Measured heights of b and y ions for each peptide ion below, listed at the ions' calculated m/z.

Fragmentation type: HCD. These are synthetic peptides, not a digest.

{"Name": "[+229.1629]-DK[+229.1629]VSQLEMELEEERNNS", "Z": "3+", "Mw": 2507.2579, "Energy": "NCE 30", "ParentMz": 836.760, "mz_values": [220.093, 345.197, 351.731, 401.265, 444.781, 490.237, 508.811, 565.353, 619.279, 629.874, 695.394, 748.322, 759.916, 801.523, 816.458, 877.365, 880.979, 888.555, 945.500, 990.449, 1010.021, 1016.614, 1082.541, 1119.491, 1129.698, 1250.532, 1258.741, 1379.574, 1492.658, 1707.749], "intensity_values": [0.01, 0.15, 0.09, 0.18, 0.16, 0.15, 0.55, 0.40, 0.24, 1.00, 0.37, 0.18, 0.73, 0.03, 0.41, 0.22, 0.23, 0.03, 0.15, 0.21, 0.09, 0.05, 0.09, 0.16, 0.02, 0.18, 0.03, 0.10, 0.05, 0.02], "annotation": ["y2", "b1", "b2++", "b3++", "b4++", "y4", "b5++", "b6++", "y5", "b7++", "b8++", "y6", "b9++", "b3", "b10++", "y7", "b11++", "b4", "b12++", "y8", "b13++", "b5", "y16++", "y9", "b6", "y10", "b7", "y11", "y12", "y14"]}

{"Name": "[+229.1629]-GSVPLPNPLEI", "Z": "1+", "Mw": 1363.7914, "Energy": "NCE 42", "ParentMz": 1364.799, "mz_values": [261.145, 287.192, 374.229, 471.281, 473.292, 570.345, 683.429, 894.525], "intensity_values": [0.02, 0.16, 1.00, 0.06, 0.87, 0.13, 0.11, 0.02], "annotation": ["y2", "b1", "y3", "y4", "b3", "b4", "b5", "b7"]}

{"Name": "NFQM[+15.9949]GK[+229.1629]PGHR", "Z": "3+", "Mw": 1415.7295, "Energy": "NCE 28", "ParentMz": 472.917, "mz_values": [175.119, 233.630, 262.119, 312.178, 390.177, 412.259, 440.769, 466.252, 476.250, 514.287, 578.316, 651.851], "intensity_values": [0.38, 0.09, 0.14, 0.17, 0.10, 0.06, 0.41, 0.65, 0.12, 0.61, 1.00, 0.08], "annotation": ["y1", "y4++", "b2", "y2", "b3", "y5++", "y6++", "y4", "b6++", "y7++", "y8++", "y9++"]}

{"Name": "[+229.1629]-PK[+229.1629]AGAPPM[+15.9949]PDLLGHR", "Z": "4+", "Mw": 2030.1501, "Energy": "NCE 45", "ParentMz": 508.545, "mz_values": [175.119, 312.178, 342.744, 369.199, 378.263, 406.773, 442.292, 482.283, 490.818, 595.367, 710.394, 807.447, 812.539, 883.577], "intensity_values": [0.12, 0.02, 0.04, 0.06, 0.05, 0.42, 1.00, 0.06, 0.06, 0.13, 0.04, 0.13, 0.02, 0.02], "annotation": ["y1", "y2", "b2++", "y3", "b3++", "b4++", "b5++", "y4", "b6++", "y5", "y6", "y7", "b4", "b5"]}

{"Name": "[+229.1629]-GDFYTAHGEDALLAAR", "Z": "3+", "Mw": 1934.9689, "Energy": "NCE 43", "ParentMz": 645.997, "mz_values": [175.119, 246.156, 317.193, 402.219, 430.277, 511.251, 526.778, 543.361, 549.287, 614.398, 661.796, 697.315, 712.350, 729.425, 813.398, 858.468, 884.435, 915.489, 1052.548], "intensity_values": [0.64, 0.09, 0.07, 0.98, 0.12, 0.08, 0.08, 0.10, 1.00, 0.49, 0.19, 0.09, 0.60, 0.21, 0.54, 0.14, 0.30, 0.80, 0.11], "annotation": ["y1", "y2", "y3", "b2", "y4", "b7++", "y10++", "y5", "b3", "y6", "b10++", "b11++", "b4", "y7", "b5", "y8", "b6", "y9", "y10"]}

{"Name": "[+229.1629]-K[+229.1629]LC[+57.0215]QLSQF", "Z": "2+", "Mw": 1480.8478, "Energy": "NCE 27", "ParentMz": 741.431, "mz_values": [166.086, 294.145, 381.177, 494.804, 551.346, 587.428, 594.862, 658.892, 700.512, 860.543, 988.601, 1101.685, 1188.718], "intensity_values": [0.06, 0.09, 0.04, 0.36, 0.66, 0.12, 0.34, 1.00, 0.05, 0.03, 0.06, 0.09, 0.08], "annotation": ["y1", "y2", "y3", "b4++", "b5++", "b1", "b6++", "b7++", "b2", "b3", "b4", "b5", "b6"]}

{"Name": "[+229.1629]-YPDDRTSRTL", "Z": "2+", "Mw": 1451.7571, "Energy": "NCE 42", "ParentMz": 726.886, "mz_values": [367.219, 393.234, 424.733, 476.283, 530.773, 605.313, 610.815, 661.339, 720.340, 733.432, 848.458], "intensity_values": [0.19, 1.00, 0.23, 0.15, 0.16, 0.68, 0.20, 0.11, 0.43, 0.26, 0.13], "annotation": ["y6++", "b1", "y7++", "y4", "y9++", "b3", "b8++", "b9++", "b4", "y6", "y7"]}

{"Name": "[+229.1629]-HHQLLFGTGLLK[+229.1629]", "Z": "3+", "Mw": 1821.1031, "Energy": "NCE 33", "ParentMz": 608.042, "mz_values": [252.648, 316.677, 367.229, 373.219, 376.276, 429.761, 489.360, 503.295, 504.288, 531.806, 582.330, 602.444, 610.841, 632.347, 659.465, 745.431, 760.513, 817.534, 858.515, 964.603, 1005.583, 1077.687], "intensity_values": [0.03, 1.00, 0.09, 0.91, 0.32, 0.38, 0.36, 0.08, 0.18, 0.08, 0.01, 0.09, 0.07, 0.09, 0.25, 0.09, 0.09, 0.28, 0.09, 0.20, 0.02, 0.05], "annotation": ["b2++", "b3++", "b1", "b4++", "y1", "b5++", "y2", "b6++", "b2", "b7++", "b8++", "y3", "b9++", "b3", "y4", "b4", "y5", "y6", "b5", "y7", "b6", "y8"]}